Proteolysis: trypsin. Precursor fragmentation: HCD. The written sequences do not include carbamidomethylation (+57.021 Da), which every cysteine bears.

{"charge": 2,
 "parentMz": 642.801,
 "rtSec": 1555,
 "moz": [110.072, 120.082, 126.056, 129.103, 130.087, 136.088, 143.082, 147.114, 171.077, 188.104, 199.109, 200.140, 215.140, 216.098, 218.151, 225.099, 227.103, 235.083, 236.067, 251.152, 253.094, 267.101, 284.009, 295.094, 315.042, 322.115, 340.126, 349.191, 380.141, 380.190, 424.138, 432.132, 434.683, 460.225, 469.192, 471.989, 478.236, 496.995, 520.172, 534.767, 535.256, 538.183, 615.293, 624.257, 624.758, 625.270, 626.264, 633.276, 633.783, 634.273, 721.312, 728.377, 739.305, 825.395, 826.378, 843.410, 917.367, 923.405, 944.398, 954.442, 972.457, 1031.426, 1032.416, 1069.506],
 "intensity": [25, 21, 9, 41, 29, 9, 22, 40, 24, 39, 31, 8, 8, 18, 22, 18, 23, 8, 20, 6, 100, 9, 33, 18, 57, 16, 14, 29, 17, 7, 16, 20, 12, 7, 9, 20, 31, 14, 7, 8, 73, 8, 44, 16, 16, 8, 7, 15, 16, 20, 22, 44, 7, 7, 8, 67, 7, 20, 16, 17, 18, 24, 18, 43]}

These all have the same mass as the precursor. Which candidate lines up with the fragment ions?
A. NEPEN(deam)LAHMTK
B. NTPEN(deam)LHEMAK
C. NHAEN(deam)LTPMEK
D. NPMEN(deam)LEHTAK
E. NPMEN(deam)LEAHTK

The answer is B. b and y ion matches: 1 for A, 11 for B, 1 for C, 2 for D and 1 for E.

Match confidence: very strong
Peaks accounted for:
110.072	imm. H
129.103	y1-H2O+
130.087	y1-NH3+
147.114	y1+
188.104	a2+
199.109	int TP
200.140	y2-H2O+
216.098	b2+
218.151	y2+
227.103	int PE
251.152	int LH
349.191	y3+
460.225	y4-H2O+
469.192	int HEMA
478.236	y4+
535.256	y9++
615.293	y5+
728.377	y6+
825.395	y7-H2O+
826.378	y7-NH3+
843.410	y7+
954.442	y8-H2O+
972.457	y8+
1069.506	y9+